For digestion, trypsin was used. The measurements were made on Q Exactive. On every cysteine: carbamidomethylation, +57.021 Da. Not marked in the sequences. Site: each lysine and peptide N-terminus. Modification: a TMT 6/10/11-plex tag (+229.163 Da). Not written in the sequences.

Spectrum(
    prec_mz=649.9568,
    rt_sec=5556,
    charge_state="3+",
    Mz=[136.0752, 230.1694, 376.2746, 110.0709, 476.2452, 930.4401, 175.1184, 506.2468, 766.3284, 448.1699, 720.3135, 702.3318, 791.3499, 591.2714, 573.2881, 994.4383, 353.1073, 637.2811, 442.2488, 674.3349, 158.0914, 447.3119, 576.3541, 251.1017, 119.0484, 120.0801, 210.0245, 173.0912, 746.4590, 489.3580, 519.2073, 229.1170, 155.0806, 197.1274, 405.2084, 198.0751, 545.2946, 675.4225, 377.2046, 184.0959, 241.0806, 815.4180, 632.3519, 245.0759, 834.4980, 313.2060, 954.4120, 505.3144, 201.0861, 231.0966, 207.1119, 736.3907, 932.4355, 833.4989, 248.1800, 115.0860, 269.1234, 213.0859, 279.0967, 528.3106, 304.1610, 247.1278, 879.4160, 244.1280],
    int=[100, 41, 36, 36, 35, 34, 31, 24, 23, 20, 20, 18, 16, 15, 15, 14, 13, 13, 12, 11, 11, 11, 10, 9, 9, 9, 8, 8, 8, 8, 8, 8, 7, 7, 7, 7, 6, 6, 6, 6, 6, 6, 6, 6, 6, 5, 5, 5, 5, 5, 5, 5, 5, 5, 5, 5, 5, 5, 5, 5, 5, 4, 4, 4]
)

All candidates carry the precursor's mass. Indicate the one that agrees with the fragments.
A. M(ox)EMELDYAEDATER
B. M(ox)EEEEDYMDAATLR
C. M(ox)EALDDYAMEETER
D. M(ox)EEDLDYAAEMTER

Candidate A. Matched b and y ions stand at 14 for A, 3 for B, 5 for C and 5 for D.

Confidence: 99%
Fragment ions: y1 at 175.1184, y2 at 304.1610, y3 at 405.2084, y4 at 476.2452, y5 at 591.2714, y6 at 720.3135, y7 at 791.3499, y8 at 954.4120, b1 at 377.2046, b2 at 506.2468, b3 at 637.2811, b4 at 766.3284, b5 at 879.4160, b6 at 994.4383, y1-NH3 at 158.0914, b2-CH4SO at 442.2488, b3-CH4SO at 573.2881, b4-CH4SO at 702.3318, b5-CH4SO at 815.4180, b6-CH4SO at 930.4401, AT-H2O internal at 155.0806, AT internal at 173.0912, AE internal at 201.0861, TE-H2O internal at 213.0859, LD internal at 229.1170, TE internal at 231.0966, ED internal at 245.0759, DY-CO internal at 251.1017, DY internal at 279.0967, imm(Y) at 136.0752, intact tag at 230.1694